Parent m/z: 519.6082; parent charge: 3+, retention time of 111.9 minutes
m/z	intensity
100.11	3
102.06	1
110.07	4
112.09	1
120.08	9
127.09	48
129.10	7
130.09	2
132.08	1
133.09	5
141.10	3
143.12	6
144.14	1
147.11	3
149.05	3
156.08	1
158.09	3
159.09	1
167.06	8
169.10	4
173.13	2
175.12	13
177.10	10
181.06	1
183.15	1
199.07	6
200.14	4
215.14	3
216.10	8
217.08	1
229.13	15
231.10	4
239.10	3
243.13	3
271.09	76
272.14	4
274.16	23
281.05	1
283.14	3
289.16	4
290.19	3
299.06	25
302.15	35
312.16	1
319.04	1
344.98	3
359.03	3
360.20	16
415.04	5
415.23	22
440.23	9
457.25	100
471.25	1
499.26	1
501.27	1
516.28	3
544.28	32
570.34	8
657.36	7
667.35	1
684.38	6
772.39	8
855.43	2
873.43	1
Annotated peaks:
y1 +R 175.12
y2 +N 289.16
y3 +A 360.20
y4 +P 457.25
y4^2+ 229.13
y5 +L 570.34
y6 +N 684.38
b2 +[Carbamidomethyl]-PF 302.15
b3 +L 415.23
b4 +E 544.28
b5 +L 657.36
b6 +D 772.39
b7 +T 873.43
y1-17 158.09
y2-17 272.14
y4-17 440.23
y6-17 667.35
b7-18 855.43
a1 127.09
a2 274.16
a4 516.28
internal PA-28 141.10
internal PA 169.10
internal DT-18 199.07
internal LE-28 215.14
internal TN 216.10
internal DT 217.08
internal LE 243.13
internal PAN 283.14
internal LELD 471.25
imm. E 102.06
imm. R-17 112.09
imm. F 120.08
ID: [Carbamidomethyl]-PFLELDTNLPANR 0.70

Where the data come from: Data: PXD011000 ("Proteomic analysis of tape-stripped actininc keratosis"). Origin (species): Homo sapiens. Sample details: material: skin stratum corneum (tape strip); clinical group: actinic keratosis lesion. Proteins were proteolysed with trypsin. Fragment spectra were generated by HCD and measured on Q Exactive.